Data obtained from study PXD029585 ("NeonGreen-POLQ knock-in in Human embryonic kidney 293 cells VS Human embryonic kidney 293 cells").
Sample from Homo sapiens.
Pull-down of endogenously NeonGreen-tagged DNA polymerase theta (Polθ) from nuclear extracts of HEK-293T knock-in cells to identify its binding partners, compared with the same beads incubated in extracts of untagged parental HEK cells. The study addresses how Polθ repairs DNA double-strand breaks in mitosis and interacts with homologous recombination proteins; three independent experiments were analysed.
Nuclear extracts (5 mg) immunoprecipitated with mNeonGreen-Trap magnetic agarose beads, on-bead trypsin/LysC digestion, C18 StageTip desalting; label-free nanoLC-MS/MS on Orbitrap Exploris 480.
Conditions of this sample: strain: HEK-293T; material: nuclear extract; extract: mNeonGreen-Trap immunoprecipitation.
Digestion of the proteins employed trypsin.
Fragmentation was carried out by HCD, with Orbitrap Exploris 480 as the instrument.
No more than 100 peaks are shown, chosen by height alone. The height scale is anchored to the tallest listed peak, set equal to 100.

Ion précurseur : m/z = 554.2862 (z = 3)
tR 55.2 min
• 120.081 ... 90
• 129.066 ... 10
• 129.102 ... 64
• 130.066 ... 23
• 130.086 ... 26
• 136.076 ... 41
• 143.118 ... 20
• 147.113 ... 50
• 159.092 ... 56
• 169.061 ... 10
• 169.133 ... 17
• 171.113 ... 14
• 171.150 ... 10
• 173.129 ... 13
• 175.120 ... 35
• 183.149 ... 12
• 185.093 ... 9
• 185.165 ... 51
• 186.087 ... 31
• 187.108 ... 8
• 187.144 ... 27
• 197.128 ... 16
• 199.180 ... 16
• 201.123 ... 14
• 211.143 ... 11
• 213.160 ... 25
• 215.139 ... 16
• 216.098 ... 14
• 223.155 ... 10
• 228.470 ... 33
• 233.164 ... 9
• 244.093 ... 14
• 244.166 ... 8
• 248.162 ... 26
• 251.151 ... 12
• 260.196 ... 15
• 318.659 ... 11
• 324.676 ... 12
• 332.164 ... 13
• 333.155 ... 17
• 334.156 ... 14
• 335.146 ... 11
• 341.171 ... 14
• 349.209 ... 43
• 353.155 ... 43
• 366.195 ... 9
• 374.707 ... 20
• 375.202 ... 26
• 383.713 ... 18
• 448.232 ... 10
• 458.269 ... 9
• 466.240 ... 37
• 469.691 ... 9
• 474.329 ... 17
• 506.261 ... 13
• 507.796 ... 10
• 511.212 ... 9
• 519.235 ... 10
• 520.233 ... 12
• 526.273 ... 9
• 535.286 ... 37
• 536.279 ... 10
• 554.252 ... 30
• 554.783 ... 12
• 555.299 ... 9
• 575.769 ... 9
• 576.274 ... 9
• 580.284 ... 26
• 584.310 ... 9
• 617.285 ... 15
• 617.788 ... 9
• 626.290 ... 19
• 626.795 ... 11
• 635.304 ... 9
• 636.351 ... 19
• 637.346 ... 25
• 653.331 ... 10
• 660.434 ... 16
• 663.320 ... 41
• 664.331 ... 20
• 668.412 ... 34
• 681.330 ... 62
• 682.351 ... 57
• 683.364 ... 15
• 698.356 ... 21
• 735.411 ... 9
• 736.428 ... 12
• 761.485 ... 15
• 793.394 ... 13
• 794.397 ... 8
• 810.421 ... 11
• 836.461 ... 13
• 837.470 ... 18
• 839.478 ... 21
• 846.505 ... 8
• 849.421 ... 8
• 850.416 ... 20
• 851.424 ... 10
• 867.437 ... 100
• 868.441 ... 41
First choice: SQHINTLGQFWTTK
Est. probability: 0.99
Lower-ranked matches: n/a
Modifications: none | Molecular formula: C75H113N21O22 | Calculated mass: 1659.8369 Da | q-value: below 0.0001 | Protein match: Short-chain dehydrogenase/reductase 3 (DHRS3, O75911) | Residues: 143-156 | Observed mass: 1659.837 Da | Order not fixed by the main ion series: S1-Q2
Peaks accounted for:
- y7, 867.437
- imm. F, 120.081
- y1-H2O, 129.102
- b6, 681.330
- y5, 682.351
- imm. W, 159.092
- y1, 147.113
- y3, 349.209
- b3, 353.155
- b6-H2O, 663.320
- y7 isotope, 868.441
- b4, 466.240
- y4, 535.286
- int GQ, 186.087
- int TL-CO, 187.144
- b5, 580.284
- y2, 248.162
- y1-NH3, 130.086
- y7-NH3, 850.416
- int LG-CO, 143.118
- int GQF, 333.155
- int TL-H2O, 197.128
- int TL, 215.139
- int FW, 334.156
- int LG, 171.113
- b6++, 341.171
- b2, 216.098
- b6-H2O++, 332.164
- y6-NH3, 793.394
- int HI, 251.151
- b3-H2O, 335.146
- y6, 810.421
- int GQFW, 519.235
- y7-NH3 isotope, 851.424
- b4-H2O, 448.232
- int HI-CO, 223.155
- y6-NH3 isotope, 794.397
- y7-H2O, 849.421